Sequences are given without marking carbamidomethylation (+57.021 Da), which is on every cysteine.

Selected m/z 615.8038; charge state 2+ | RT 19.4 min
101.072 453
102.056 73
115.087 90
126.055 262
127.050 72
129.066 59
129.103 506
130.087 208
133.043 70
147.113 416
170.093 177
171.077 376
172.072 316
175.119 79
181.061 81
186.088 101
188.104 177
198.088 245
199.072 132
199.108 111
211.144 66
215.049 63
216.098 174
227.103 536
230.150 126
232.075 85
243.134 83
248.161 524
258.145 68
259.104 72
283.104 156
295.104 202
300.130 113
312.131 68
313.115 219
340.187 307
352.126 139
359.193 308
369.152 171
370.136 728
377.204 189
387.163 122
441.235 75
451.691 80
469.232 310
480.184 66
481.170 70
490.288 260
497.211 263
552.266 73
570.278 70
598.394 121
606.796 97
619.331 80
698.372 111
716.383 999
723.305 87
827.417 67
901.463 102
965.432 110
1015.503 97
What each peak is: {"y1": 147.113, "y2": 248.161, "y3": 377.204, "y4": 490.288, "y5": 619.331, "y6": 716.383, "y8": 901.463, "y9": 1015.503, "b2": 216.098, "b4": 387.163, "y1-18": 129.103, "y1-17": 130.087, "y2-18": 230.150, "y3-18": 359.193, "y6-18": 698.372, "y7-17": 827.417, "b2-18": 198.088, "b2-17": 199.072, "b3-18": 312.131, "b3-17": 313.115, "b4-18": 369.152, "b4-17": 370.136, "b5-18": 497.211, "b7-18": 723.305, "b9-18": 965.432, "a1": 101.072, "a2": 188.104, "prec-18^2": 606.796, "internal-NG": 172.072, "internal-GQ": 186.088, "internal-PE-28": 199.108, "internal-PE": 227.103, "internal-EL": 243.134, "internal-SNG": 259.104, "internal-NGQ": 300.130, "internal-PEL": 340.187, "internal-PELE": 469.232, "internal-PELET": 570.278, "E immonium": 102.056}
Candidate: QSNGQPELETK
Certainty: 0.99
Other candidates: -
PTMs: none
Theoretical neutral mass: 1229.5888 Da
Precursor error: +3.5 ppm
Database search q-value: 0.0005
Stretches of unproven order: Q1-S2

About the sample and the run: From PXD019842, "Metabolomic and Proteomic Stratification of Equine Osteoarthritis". Sample source (organism): Equus caballus. Conditions of this sample: material: synovial fluid; extract: native (no depletion). Proteins were cut into peptides with trypsin. The measurements were made on Q Exactive.